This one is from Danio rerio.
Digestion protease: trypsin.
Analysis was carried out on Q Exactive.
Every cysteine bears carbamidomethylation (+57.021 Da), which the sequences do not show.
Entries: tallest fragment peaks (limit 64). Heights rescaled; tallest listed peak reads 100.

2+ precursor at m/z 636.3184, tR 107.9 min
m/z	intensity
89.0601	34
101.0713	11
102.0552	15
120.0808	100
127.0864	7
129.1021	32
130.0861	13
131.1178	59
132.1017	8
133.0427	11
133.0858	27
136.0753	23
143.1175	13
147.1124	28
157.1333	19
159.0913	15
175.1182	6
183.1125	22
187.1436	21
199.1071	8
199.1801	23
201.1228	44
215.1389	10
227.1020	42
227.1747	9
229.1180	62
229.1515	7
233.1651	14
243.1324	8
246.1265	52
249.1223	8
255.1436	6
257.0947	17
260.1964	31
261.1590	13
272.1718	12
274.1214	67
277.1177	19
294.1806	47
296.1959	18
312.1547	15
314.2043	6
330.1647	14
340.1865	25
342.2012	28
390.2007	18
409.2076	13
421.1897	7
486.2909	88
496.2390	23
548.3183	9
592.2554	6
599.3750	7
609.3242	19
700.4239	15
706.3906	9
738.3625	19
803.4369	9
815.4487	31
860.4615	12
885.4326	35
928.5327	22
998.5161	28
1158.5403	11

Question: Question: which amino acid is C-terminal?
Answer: Lysine, written K.

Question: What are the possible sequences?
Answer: ICLFELSDFK
Confidence: 99%

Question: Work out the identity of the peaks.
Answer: 147.11 -> y1 | 294.18 -> y2 | 409.21 -> y3 | 496.24 -> y4 | 609.32 -> y5 | 738.36 -> y6 | 885.43 -> y7 | 998.52 -> y8 | 1158.54 -> y9 | 274.12 -> b2 | 129.10 -> y1-H2O | 130.09 -> y1-NH3 | 246.13 -> a2 | 312.15 -> internal ELS-H2O | 330.16 -> internal ELS | 390.20 -> internal LFE | 421.19 -> internal CLF | 102.06 -> immonium E | 120.08 -> immonium F | 133.04 -> immonium C(cam)
Likely interfering peptide: LDILDTLPEIK/2 at m/z 635.37, with 229.12 -> b2 | 260.20 -> y2 | 342.20 -> b3 | 486.29 -> y4 | 599.38 -> y5 | 700.42 -> y6 | 815.45 -> y7 | 928.53 -> y8